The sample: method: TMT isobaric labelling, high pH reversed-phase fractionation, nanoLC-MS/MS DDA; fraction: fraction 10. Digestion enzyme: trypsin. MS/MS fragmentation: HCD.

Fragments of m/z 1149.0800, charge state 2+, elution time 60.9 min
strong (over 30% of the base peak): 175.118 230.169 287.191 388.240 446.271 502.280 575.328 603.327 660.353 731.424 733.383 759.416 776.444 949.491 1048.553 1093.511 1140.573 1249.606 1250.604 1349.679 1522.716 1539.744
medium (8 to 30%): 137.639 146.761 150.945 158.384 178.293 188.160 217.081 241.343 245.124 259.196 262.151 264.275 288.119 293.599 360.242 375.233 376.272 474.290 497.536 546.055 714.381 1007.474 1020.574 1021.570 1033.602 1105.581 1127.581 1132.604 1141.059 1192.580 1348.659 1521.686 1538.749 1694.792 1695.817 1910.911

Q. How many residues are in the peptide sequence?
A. Length: 21 residues.

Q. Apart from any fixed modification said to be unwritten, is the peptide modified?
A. Yep: a TMT 6/10/11-plex tag on the N-terminus and oxidation to kynurenine on W7.

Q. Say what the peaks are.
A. 175.118 = y1+, 262.151 = y2+, 375.233 = y3+, 446.271 = y4+, 733.383 = y7+, 1093.511 = y11+, 1192.580 = y12+, 1249.606 = y13+, 1348.659 = y14+, 1538.749 = y15+, 287.191 = b1+, 388.240 = b2+, 502.280 = b3+, 603.327 = b4+, 660.353 = b5+, 759.416 = b6+, 949.491 = b7+, 1048.553 = b8+, 1105.581 = b9+, 245.124 = y2-NH3+, 259.196 = a1+, 360.242 = a2+, 474.290 = a3+, 731.424 = a6+, 1140.573 = prec-NH3++, 217.081 = internal SE, 288.119 = internal SEA, 230.169 = tag ion, 1250.604 = y13+ iso1, 1539.744 = y15+ iso1

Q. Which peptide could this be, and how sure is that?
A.
1. [TMT6plex]-GTNTGVW[Trp->Kynurenin]VGVSGSEASEALSR | 90%